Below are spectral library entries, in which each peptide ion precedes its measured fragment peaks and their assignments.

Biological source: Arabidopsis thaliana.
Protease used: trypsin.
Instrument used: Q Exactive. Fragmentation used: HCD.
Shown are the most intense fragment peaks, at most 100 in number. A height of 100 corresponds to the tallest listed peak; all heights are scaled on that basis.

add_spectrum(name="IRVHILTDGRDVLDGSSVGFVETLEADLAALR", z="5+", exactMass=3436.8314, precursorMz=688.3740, x=np.array([312.157, 343.289, 350.156, 359.240, 430.278, 506.319, 543.363, 554.644, 577.646, 583.981, 600.328, 606.329, 619.403, 638.863, 639.347, 658.391, 664.363, 665.036, 714.058, 729.420, 744.934, 793.441, 802.450, 830.960, 831.466, 836.390, 841.463, 856.959, 858.468, 874.472, 908.987, 917.994, 948.552, 968.034, 971.549, 996.035, 1056.063, 1069.570, 1072.609, 1119.106, 2193.793, 2769.639]), y=np.array([14, 9, 13, 23, 28, 11, 34, 10, 12, 10, 16, 31, 13, 12, 14, 42, 22, 15, 12, 80, 16, 15, 48, 11, 14, 13, 14, 12, 87, 17, 40, 45, 15, 28, 18, 100, 15, 40, 12, 13, 13, 14]), assignment=["", "", "", "y3", "y4", "b4", "y5", "", "", "", "", "", "b5", "b11^2", "", "y6", "b19^3", "", "", "y7", "b13^2", "b14-H2O^2", "b14^2", "b15^2", "b15^2 iso1", "", "", "", "y8", "b16^2", "b17-H2O^2", "b17^2", "b8", "", "y9", "b19^2", "", "b20^2", "y10", "b21^2", "", ""])
Match probability: 0.99

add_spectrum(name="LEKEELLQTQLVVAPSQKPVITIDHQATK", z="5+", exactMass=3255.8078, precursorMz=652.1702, x=np.array([226.119, 228.069, 230.113, 232.045, 237.006, 240.134, 241.997, 242.150, 243.134, 250.056, 251.077, 262.056, 267.116, 295.140, 305.000, 312.996, 313.150, 322.153, 329.182, 333.191, 335.143, 337.162, 341.147, 343.198, 344.188, 357.704, 363.795, 363.838, 365.996, 399.199, 399.979, 406.035, 423.986, 430.227, 441.244, 442.099, 447.258, 453.248, 457.709, 488.261, 500.266, 502.194, 512.282, 537.950, 543.303, 543.953, 545.272, 554.976, 557.306, 565.280, 578.654, 578.993, 579.319, 580.339, 583.798, 584.311, 586.324, 603.798, 606.296, 609.067, 612.012, 613.355, 629.313, 635.077, 637.364, 645.361, 670.827, 671.330, 699.342, 711.365, 712.364, 713.392, 724.376, 742.396, 747.380, 767.379, 784.429, 823.449, 831.962, 837.474, 855.477, 858.475, 859.468, 860.444, 867.477, 867.982, 878.440, 913.470, 914.427, 915.410, 917.011, 947.495, 966.547, 973.536, 1026.552, 1205.650, 1222.679, 1243.929, 1281.960, 2280.825]), y=np.array([8, 17, 38, 13, 8, 16, 41, 11, 20, 20, 15, 11, 9, 11, 8, 8, 19, 18, 10, 12, 11, 13, 10, 20, 10, 12, 15, 14, 11, 21, 24, 10, 13, 9, 41, 23, 12, 10, 15, 11, 12, 9, 11, 11, 15, 10, 10, 50, 15, 35, 12, 26, 12, 16, 20, 38, 14, 13, 11, 14, 12, 13, 16, 17, 11, 14, 30, 35, 26, 12, 12, 16, 14, 54, 12, 12, 28, 16, 80, 14, 18, 14, 14, 12, 39, 46, 11, 38, 35, 21, 31, 36, 13, 13, 15, 14, 100, 11, 12, 14]), assignment=["", "", "", "", "", "", "", "", "b2", "", "", "", "", "int. PSQ-H2O", "", "", "int. PSQ", "", "", "", "", "int. HQA", "", "int. LQT", "", "", "", "", "", "", "", "", "", "y4-NH3", "int. PSQK", "", "y4", "", "", "", "b4", "", "", "", "", "", "", "y15^3", "", "", "y16^3", "", "", "", "", "y5", "", "", "", "", "", "", "b5", "", "int. PSQKPV", "", "", "", "y6", "", "", "", "b6-H2O", "b6", "", "", "", "y15-NH3^2", "y15^2", "b7-H2O", "b7", "y16-H2O^2", "", "", "y16^2", "y16^2 iso1", "", "y8", "", "", "y17^2", "", "y18^2", "", "y9", "y11-NH3", "y11", "", "", ""])
Match probability: 0.99